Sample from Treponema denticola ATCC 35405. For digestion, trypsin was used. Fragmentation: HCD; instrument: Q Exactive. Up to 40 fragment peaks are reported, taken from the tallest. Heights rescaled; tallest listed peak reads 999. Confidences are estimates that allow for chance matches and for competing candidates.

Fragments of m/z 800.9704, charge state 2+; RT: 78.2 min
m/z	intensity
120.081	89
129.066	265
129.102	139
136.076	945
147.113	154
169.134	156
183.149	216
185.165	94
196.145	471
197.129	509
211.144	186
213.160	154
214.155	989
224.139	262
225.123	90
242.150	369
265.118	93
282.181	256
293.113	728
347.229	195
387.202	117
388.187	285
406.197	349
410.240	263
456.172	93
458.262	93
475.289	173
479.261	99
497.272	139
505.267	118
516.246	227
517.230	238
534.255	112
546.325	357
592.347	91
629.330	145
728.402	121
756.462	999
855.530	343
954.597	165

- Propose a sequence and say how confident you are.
  - QIYELVVPIAQSLK, secure, 99%

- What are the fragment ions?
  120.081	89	unassigned
129.066	265	unassigned
129.102	139	y_1-H2O
136.076	945	immonium Y
147.113	154	y_1
169.134	156	VP-CO internal
183.149	216	PI-CO internal
185.165	94	LV-CO internal
196.145	471	unassigned
197.129	509	VP internal
211.144	186	PI internal
213.160	154	LV internal
214.155	989	a_2
224.139	262	b_2-H2O
225.123	90	b_2-NH3
242.150	369	b_2
265.118	93	YE-CO internal
282.181	256	PIA internal
293.113	728	YE internal
347.229	195	y_3
387.202	117	b_3-H2O
388.187	285	b_3-NH3
406.197	349	IYE internal
410.240	263	PIAQ internal
456.172	93	unassigned
458.262	93	y_4-NH3
475.289	173	y_4
479.261	99	unassigned
497.272	139	PIAQS internal
505.267	118	YELV internal
516.246	227	b_4-H2O
517.230	238	b_4-NH3
534.255	112	b_4
546.325	357	y_5
592.347	91	unassigned
629.330	145	b_5-H2O
728.402	121	b_6-H2O
756.462	999	y_7
855.530	343	y_8
954.597	165	y_9

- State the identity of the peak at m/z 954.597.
  m/z 954.597 = y_9; the last 9 residues (VVPIAQSLK), charge 1+.

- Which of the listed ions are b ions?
  b2 and b4.

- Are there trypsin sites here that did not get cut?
  No site was missed.

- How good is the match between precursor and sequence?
  Expected m/z 800.9691; deviation +1.7 ppm.